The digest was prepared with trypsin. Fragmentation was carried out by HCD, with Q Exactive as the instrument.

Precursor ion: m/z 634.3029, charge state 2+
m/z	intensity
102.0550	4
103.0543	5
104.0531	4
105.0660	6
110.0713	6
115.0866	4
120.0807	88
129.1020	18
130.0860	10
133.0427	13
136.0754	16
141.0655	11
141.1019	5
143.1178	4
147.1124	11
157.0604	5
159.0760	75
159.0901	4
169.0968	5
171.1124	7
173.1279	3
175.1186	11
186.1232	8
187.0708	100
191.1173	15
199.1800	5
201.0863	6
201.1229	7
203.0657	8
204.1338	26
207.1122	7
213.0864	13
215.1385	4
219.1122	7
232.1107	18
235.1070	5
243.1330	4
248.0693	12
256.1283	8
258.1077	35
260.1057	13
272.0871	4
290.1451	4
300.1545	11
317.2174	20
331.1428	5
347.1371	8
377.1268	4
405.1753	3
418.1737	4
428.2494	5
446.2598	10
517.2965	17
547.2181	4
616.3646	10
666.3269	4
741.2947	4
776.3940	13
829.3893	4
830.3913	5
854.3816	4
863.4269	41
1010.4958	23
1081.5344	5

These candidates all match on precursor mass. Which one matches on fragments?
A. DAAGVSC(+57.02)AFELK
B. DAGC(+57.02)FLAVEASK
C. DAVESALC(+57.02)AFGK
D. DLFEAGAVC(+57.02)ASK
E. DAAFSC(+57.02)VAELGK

Answer: E
Tally of matched b and y ions: 5 for A, 3 for B, 4 for C, 1 for D and 13 for E.

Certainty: 0.99
Fragment matches:
187.0708	b2
120.0807	Imm-F
159.0760	a2
863.4269	y8
258.1077	b3
204.1338	y2
1010.4958	y9
317.2174	y3
129.1020	y1-H2O
232.1107	int(C(+57.02)V-CO)
517.2965	y5
191.1173	int(AF-CO)
260.1057	int(C(+57.02)V)
776.3940	y7
133.0427	Imm-C(cam)
248.0693	int(SC(+57.02))
147.1124	y1
300.1545	int(VAE)
616.3646	y6
130.0860	y1-NH3
446.2598	y4
347.1371	int(SC(+57.02)V)
186.1232	y2-H2O
219.1122	int(AF)
171.1124	int(VA)
207.1122	int(FS-CO)
201.0863	int(AE)
1081.5344	y10
428.2494	y4-H2O
331.1428	int(C(+57.02)VA)
235.1070	int(FS)
102.0550	Imm-E
215.1385	int(EL-CO)
243.1330	int(EL)
143.1178	int(VA-CO)
418.1737	int(SC(+57.02)VA)
405.1753	b4